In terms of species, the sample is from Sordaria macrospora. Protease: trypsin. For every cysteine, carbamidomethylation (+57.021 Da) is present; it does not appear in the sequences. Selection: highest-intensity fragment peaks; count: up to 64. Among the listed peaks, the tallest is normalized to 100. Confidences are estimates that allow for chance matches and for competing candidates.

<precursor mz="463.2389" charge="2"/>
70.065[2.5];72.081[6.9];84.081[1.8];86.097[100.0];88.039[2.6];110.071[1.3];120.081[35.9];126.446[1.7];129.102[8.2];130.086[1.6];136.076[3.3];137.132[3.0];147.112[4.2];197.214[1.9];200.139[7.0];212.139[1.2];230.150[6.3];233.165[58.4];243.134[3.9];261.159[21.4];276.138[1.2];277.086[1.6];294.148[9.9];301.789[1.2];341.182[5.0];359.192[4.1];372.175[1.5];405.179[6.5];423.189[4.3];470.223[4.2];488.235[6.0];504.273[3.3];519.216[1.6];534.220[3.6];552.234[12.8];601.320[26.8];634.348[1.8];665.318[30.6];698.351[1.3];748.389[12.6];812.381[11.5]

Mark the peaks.
147.112,y1
294.148,y2
423.189,y3
552.234,y4
665.318,y5
812.381,y6
261.159,b2
129.102,y1-H2O
130.086,y1-NH3
230.150,y2-CH4SO
276.138,y2-H2O
359.192,y3-CH4SO
405.179,y3-H2O
488.235,y4-CH4SO
534.220,y4-H2O
601.320,y5-CH4SO
748.389,y6-CH4SO
233.165,a2
243.134,internal IE
277.086,internal EM(ox)
372.175,internal IEE
84.081,Imm-K-NH3
86.097,Imm-L/I
120.081,Imm-F

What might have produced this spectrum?
IFIEEM(ox)K, very high, 99%